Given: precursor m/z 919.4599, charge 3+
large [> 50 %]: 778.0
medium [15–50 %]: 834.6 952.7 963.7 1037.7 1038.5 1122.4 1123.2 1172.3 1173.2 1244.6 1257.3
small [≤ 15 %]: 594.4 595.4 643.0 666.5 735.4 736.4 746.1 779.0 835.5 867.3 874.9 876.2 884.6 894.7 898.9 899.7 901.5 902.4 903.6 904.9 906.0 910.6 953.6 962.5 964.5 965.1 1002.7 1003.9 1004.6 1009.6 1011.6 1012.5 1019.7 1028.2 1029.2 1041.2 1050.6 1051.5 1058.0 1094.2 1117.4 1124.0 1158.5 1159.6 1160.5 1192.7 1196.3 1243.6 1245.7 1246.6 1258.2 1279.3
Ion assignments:
  1037.7 y19++
  1172.3 y22++
  834.6 y8
  1122.4 y21++
  952.7 y17++
  1257.3 b24++
  1011.6 b19++
  1094.2 y20++
  735.4 y7
  666.5 b7-NH3
  962.5 y9
Candidate sequences:
1) LSNVVGIGLPHMTIC(+57.02)DSQVGGYDVPK (90%)
Modifications: carbamidomethylation on C15
Formula: C120H194N32O38S2
Intensity explained: 24%
Bonds covered: 9 of 25
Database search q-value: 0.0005

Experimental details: The sample was sourced from Magallana gigas. Conditions of this sample: material: gill mitochondria; extract: phosphoprotein-enriched mitochondrial proteins. Enzymatic digestion was performed using trypsin. The fragment scans are low resolution (about ±0.5 m/z).